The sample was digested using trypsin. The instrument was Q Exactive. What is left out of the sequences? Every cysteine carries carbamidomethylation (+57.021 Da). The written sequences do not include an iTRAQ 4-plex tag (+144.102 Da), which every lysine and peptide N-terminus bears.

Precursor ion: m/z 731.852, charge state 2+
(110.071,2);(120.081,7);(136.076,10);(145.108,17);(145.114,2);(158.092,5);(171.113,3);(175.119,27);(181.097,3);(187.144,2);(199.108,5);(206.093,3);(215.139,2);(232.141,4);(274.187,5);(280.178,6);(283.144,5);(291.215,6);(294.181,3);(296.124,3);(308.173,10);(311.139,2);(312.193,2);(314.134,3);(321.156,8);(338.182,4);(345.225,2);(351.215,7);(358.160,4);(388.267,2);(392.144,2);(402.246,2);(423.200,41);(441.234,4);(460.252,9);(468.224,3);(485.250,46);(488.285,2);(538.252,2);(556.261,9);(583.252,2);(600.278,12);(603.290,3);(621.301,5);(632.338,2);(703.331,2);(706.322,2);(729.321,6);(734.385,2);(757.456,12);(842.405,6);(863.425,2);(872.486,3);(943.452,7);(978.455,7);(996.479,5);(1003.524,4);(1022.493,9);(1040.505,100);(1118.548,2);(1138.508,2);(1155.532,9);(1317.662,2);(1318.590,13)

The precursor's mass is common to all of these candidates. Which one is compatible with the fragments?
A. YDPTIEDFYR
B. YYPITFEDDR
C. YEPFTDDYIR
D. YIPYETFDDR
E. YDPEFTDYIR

A, sequence YDPTIEDFYR. Matched ions (b and y): 15 for A, 3 for B, 3 for C, 3 for D and 6 for E.

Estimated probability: 99%
Assigned peaks: 175.119 is y1 +R, 338.182 is y2 +Y, 485.250 is y3 +F, 600.278 is y4 +D, 729.321 is y5 +E, 842.405 is y6 +I, 943.452 is y7 +T, 1040.505 is y8 +P, 1155.532 is y9 +D, 308.173 is b1 +Y, 423.200 is b2 +D, 621.301 is b4 +PT, 734.385 is b5 +I, 863.425 is b6 +E, 978.455 is b7 +D, 158.092 is y1-NH3, 321.156 is y2-NH3, 468.224 is y3-NH3, 583.252 is y4-NH3, 1022.493 is y8-H2O, 1138.508 is y9-NH3, 603.290 is b4-H2O, 280.178 is a1, 171.113 is internal PT-CO, 181.097 is internal PT-H2O, 187.144 is internal TI-CO, 199.108 is internal PT, 215.139 is internal TI, 283.144 is internal FY-CO, 294.181 is internal PTI-H2O, 296.124 is internal DPT-H2O, 311.139 is internal FY, 312.193 is internal PTI, 314.134 is internal DPT, 358.160 is internal IED, 392.144 is internal EDF, 441.234 is internal PTIE, 556.261 is internal PTIED, 703.331 is internal PTIEDF, 120.081 is imm(F), 136.076 is imm(Y), 145.108 is tag ion